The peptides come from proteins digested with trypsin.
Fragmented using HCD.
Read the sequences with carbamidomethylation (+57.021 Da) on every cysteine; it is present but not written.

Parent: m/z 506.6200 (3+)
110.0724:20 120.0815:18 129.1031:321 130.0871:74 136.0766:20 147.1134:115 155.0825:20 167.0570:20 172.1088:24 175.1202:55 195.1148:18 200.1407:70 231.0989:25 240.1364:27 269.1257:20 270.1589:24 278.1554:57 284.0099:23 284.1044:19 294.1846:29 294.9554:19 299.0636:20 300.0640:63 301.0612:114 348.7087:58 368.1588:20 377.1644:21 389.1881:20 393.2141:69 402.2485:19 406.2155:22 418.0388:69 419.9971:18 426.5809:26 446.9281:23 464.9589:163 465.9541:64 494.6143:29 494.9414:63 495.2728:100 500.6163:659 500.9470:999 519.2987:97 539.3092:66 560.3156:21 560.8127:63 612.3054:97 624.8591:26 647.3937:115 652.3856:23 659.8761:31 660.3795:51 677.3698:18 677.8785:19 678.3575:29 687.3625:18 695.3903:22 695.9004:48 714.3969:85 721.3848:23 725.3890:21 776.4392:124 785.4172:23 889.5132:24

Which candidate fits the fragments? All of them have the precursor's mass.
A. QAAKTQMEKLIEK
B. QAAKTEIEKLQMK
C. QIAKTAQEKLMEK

B, QAAKTEIEKLQMK. Ion types: b and y; matched: 4 for A, 10 for B and 2 for C.

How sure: 99%
Annotated peaks: y1-H2O 129.1031 | y1-NH3 130.0871 | y1 147.1134 | a2 172.1088 | internal AK 200.1407 | internal TE 231.0989 | y2 278.1554 | y3-NH3 389.1881 | y3 406.2155 | prec-H2O³⁺ 500.6163 | prec-NH3³⁺ 500.9470 | y4 519.2987 | y9²⁺ 560.3156 | b6-NH3 612.3054 | y5 647.3937 | y11²⁺ 659.8761 | y11²⁺ 13C 660.3795 | b12-H2O²⁺ 677.3698 | y12²⁺ 695.3903 | b7-NH3 725.3890 | y6 776.4392 | y7 889.5132